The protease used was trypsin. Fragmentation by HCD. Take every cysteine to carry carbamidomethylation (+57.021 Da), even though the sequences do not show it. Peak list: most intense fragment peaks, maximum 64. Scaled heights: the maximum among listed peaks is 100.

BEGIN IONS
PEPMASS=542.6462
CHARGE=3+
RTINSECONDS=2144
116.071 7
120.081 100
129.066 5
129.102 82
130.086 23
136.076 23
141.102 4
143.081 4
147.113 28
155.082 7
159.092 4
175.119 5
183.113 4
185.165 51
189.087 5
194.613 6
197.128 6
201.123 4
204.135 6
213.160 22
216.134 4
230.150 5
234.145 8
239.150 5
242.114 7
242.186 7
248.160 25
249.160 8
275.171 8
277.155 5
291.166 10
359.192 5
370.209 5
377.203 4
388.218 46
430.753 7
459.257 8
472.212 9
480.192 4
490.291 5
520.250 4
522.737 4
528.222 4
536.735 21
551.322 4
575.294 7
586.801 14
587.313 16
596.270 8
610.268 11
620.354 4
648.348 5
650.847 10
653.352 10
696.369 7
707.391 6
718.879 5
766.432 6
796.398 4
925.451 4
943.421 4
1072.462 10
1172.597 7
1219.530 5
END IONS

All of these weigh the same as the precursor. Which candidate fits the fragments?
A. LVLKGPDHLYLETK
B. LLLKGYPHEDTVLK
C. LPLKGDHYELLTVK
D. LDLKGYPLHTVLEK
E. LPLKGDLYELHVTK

Final answer: A, LVLKGPDHLYLETK. b and y ions with a match: 12 for A, 1 for B, 1 for C, 1 for D and 2 for E.

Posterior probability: 0.99
Fragment assignments:
m/z 116.071: y2-NH3++
m/z 129.102: y1-H2O
m/z 130.086: y1-NH3
m/z 136.076: Y immonium
m/z 147.113: y1
m/z 185.165: a2
m/z 213.160: b2
m/z 230.150: y2-H2O
m/z 248.160: y2
m/z 359.192: y3-H2O
m/z 377.203: y3
m/z 430.753: b8++
m/z 490.291: y4
m/z 586.801: y10++
m/z 650.847: y11++
m/z 653.352: y5
m/z 707.391: y12++
m/z 766.432: y6
m/z 1172.597: y10